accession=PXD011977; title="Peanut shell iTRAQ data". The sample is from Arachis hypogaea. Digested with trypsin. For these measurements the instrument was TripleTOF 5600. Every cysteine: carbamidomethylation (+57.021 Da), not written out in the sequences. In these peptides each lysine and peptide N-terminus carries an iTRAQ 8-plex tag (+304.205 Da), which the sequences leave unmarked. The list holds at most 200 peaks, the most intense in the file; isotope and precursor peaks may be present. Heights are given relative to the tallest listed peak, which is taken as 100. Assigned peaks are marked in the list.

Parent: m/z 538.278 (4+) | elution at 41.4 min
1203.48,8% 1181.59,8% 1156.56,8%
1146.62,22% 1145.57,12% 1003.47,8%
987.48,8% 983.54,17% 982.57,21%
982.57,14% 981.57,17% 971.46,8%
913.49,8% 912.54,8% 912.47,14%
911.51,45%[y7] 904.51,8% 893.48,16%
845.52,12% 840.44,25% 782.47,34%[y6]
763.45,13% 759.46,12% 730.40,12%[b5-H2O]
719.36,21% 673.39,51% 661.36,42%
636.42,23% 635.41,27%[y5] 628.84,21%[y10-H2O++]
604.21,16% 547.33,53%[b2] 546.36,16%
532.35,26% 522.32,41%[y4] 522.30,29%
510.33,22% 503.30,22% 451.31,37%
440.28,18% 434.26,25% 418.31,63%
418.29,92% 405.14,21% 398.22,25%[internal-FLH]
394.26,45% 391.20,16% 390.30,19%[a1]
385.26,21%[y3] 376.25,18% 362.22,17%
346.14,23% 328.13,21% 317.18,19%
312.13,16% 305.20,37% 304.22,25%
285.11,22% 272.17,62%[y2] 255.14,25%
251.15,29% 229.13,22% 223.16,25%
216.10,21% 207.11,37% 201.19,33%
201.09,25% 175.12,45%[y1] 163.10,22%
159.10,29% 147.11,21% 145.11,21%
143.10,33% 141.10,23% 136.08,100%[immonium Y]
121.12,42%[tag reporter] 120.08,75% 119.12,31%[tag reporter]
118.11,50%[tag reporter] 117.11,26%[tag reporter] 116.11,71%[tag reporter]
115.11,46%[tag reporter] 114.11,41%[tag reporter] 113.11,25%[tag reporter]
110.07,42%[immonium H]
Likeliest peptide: LEGGSQEYAEFLHLPR
Estimated confidence: confident, 99%
Explained intensity: 37% | Backbone bonds with an ion: 8 of 15 | Observed mass: 2149.083 Da | Residues the ladder does not order: L1-E2, G3-A9